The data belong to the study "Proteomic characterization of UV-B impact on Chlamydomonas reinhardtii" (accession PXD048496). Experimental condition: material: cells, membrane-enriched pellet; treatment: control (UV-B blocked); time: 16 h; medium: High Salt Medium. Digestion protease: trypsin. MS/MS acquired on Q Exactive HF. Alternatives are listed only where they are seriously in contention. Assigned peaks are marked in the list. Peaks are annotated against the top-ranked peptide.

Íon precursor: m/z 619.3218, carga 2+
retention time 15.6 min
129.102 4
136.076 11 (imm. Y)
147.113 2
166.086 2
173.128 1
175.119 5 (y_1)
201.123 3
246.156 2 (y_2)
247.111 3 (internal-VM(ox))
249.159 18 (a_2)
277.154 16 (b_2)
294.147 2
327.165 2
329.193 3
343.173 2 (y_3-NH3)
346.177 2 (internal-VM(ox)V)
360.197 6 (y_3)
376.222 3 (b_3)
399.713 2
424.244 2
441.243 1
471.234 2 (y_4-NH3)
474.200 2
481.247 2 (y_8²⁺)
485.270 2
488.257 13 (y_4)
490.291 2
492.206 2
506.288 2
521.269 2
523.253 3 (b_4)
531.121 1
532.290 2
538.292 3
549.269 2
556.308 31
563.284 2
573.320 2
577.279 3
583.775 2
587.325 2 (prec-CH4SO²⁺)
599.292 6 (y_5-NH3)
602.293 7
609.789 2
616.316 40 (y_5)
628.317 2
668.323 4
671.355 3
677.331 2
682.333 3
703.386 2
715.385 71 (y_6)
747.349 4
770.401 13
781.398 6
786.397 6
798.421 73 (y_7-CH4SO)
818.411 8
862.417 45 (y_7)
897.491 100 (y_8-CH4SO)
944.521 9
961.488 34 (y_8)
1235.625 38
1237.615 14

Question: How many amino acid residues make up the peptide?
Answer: The peptide has 10 residues.

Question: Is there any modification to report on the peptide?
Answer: The answer is yes: oxidation on M4.

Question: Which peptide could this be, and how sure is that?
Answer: YLVM(ox)VQQNAR (99%)

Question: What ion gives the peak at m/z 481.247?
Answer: m/z 481.247 corresponds to y_8²⁺, i.e. the last 8 residues (VMVQQNAR), charge 2+.

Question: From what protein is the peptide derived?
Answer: Large ribosomal subunit protein uL4c (CHLRE_11g479500v5, Q84U22), residues 62 to 71.